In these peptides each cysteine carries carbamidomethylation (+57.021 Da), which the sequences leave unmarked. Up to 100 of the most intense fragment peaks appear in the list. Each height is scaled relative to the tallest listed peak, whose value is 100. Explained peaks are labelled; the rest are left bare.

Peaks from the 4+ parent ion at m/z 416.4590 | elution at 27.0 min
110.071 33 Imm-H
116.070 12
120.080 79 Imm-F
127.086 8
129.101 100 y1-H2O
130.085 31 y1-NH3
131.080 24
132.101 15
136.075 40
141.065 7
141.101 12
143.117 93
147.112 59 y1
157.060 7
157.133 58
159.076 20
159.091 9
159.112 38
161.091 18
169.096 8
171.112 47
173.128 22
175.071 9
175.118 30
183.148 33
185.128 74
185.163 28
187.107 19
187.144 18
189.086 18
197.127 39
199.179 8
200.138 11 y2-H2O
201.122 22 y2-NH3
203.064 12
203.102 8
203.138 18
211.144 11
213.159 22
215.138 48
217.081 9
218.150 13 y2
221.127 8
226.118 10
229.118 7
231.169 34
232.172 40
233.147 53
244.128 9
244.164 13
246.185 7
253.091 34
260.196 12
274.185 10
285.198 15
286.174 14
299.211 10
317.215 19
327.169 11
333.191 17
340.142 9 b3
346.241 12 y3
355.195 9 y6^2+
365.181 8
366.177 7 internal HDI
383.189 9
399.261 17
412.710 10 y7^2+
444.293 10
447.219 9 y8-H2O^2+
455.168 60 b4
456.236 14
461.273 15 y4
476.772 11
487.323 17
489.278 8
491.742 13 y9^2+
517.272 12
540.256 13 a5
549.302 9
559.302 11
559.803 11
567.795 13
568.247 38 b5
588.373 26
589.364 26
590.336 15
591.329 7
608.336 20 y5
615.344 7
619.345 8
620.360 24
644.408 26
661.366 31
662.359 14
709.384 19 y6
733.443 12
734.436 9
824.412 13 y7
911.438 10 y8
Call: AMHDIIASDTFDKAK [75%] / AMHDLIASDTFDKAK [25%]
The I/L forms fit the peaks equally well.
Observed mass: 1661.807 Da

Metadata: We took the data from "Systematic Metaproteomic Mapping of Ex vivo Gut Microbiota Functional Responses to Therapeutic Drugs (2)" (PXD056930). Peptides were produced with trypsin as the protease. Spectra were recorded on Orbitrap Exploris 480 using HCD fragmentation.